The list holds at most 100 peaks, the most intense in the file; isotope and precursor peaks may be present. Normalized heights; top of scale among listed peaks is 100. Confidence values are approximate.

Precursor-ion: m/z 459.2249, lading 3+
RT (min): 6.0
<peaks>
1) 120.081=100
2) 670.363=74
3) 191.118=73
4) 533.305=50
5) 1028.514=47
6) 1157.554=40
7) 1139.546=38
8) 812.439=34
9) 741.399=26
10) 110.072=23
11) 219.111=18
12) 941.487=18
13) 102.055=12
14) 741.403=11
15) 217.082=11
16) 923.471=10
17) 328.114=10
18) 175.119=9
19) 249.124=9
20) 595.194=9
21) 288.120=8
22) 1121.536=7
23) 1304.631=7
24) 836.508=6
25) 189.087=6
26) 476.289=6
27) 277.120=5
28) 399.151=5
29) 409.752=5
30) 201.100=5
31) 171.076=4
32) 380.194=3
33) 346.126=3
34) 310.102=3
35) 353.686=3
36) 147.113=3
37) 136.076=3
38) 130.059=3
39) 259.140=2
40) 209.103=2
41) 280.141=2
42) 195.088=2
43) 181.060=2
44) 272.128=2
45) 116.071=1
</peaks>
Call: AFESEAAHGTVTR
Conf.: 0.99
Formula: C58H90N18O21
Monoisotopic mass: 1374.6528 Da
Precursor error: +0.1 ppm
Precursor neutral mass: 1374.653 Da
Stretches of unproven order: T10-T12
Assigned peaks: 175.119 [y1] | 476.289 [y4] | 533.305 [y5] | 670.363 [y6] | 741.399 [y7] | 812.439 [y8] | 941.487 [y9] | 1028.514 [y10] | 1157.554 [y11] | 1304.631 [y12] | 219.111 [b2] | 259.140 [y2-NH3] | 923.471 [y9-H2O] | 1139.546 [y11-H2O] | 201.100 [b2-H2O] | 191.118 [a2] | 189.087 [int. ES-CO] | 195.088 [int. HG] | 209.103 [int. AH] | 217.082 [int. ES] | 249.124 [int. FE-CO] | 277.120 [int. FE] | 280.141 [int. AAH] | 288.120 [int. SEA] | 328.114 [int. ESE-H2O] | 346.126 [int. ESE] | 102.055 [imm(E)] | 110.072 [imm(H)] | 120.081 [imm(F)]

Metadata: The peptides come from proteins digested with trypsin.